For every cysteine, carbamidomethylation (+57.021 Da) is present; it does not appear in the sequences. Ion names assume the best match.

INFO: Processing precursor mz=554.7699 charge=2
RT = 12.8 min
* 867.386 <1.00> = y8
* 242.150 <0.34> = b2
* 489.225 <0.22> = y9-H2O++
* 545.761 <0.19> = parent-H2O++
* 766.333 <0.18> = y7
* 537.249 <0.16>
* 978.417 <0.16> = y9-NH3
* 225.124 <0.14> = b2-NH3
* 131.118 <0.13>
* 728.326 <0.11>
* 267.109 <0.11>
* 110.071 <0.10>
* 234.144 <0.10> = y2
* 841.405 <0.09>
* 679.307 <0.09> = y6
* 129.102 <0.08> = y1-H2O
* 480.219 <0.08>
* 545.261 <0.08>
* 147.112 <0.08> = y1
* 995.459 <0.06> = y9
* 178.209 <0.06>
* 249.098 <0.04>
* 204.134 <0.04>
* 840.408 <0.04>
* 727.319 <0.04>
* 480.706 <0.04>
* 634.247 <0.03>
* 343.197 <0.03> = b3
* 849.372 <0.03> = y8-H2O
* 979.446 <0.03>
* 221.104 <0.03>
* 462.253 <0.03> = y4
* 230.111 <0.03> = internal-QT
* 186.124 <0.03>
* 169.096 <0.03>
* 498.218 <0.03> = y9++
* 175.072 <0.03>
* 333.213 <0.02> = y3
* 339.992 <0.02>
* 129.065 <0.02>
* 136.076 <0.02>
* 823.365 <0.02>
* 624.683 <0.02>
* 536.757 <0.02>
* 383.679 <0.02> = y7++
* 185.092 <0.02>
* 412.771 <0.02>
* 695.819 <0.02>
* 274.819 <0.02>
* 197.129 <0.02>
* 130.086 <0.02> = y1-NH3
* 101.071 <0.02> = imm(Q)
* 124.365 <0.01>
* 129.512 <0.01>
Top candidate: IQTSGCEVSK
Reliability: high, 99%
Other candidates: none in contention
Modifications: only the fixed ones
Share of listed intensity explained: 64%
Cleavages seen: 8 of 9
Observed mass: 1107.525 Da

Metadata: Experimental condition: run type: standard; material: synthetic tryptic peptide pool. Mass spectrometer: Orbitrap Fusion ETD. Fragmentation method: HCD. The peptides are synthetic standards.